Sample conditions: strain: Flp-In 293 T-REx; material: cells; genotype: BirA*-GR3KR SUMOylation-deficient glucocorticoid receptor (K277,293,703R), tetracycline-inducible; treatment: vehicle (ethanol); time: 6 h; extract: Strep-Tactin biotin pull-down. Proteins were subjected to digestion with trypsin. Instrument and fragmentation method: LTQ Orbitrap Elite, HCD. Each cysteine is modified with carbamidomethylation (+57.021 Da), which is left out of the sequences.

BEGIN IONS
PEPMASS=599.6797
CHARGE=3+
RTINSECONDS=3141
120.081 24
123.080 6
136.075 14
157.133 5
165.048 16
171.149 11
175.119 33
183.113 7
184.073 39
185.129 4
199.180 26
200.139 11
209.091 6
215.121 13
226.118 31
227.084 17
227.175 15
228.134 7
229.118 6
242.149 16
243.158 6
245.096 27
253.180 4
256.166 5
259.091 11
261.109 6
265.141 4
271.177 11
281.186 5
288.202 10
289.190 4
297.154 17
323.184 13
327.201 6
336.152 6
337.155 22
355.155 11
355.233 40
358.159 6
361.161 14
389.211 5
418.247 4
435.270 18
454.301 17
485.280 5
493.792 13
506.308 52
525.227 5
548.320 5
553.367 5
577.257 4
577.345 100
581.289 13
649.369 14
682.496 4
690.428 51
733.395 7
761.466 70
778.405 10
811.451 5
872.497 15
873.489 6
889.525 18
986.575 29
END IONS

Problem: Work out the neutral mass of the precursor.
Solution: It comes to 1796.017 Da, via (m/z − 1.00728) × 3.

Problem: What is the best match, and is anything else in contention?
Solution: LLQVVEEPQALAAFLR, probability 99%

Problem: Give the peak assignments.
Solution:
  120.081 Imm-F
  157.133 internal-AL-CO
  175.119 y1
  185.129 internal-AL
  199.180 a2
  200.139 internal-QV-CO
  226.118 internal-PQ
  227.175 b2
  228.134 internal-QV
  229.118 internal-VE
  242.149 internal-LQ
  256.166 internal-ALA
  259.091 internal-EE
  271.177 y2-NH3
  288.202 y2
  297.154 internal-PQA
  327.201 internal-QVV
  355.233 b3
  358.159 internal-VEE
  418.247 y3-NH3
  435.270 y3
  454.301 b4
  485.280 y9-NH3²⁺
  493.792 y9²⁺
  506.308 y4
  553.367 b5
  577.345 y5
  690.428 y6
  761.466 y7
  811.451 b7
  872.497 y8-NH3
  889.525 y8
  986.575 y9

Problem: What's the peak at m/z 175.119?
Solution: The ion at m/z 175.119 is y1, corresponding to the last residue (R), charge 1+.

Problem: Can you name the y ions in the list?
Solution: y1, y2, y3, y4, y5, y6, y7, y8 and y9.